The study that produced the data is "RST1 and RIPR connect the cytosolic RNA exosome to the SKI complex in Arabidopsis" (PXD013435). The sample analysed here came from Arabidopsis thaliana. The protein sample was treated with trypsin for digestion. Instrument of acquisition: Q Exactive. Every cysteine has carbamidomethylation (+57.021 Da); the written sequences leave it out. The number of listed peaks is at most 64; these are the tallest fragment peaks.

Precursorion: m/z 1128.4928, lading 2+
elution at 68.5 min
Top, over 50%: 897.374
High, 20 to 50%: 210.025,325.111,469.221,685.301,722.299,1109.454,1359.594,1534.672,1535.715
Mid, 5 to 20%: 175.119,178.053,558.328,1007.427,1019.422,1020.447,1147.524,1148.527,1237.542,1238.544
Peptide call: KDGEYEPAEKPDPDTDYMR
Conf.: 90%
Modifications: none
Mass error: +1.0 ppm
Intensity explained: 74%
Bonds covered: 7 of 18
Residues whose order the peaks leave open: K1-E6, P7-E9, P11-D12, P13-D14, T15-D16, Y17-M18
Fragment annotation: 175.12 [y(1)], 469.22 [y(3)], 685.30 [y(5)], 722.30 [b(6)], 897.37 [y(7)], 1019.42 [b(9)], 1109.45 [y(9)], 1147.52 [b(10)], 1148.53 [b(10) isotope], 1237.54 [y(10)], 1238.54 [y(10) isotope], 1359.59 [b(12)], 1534.67 [y(13)]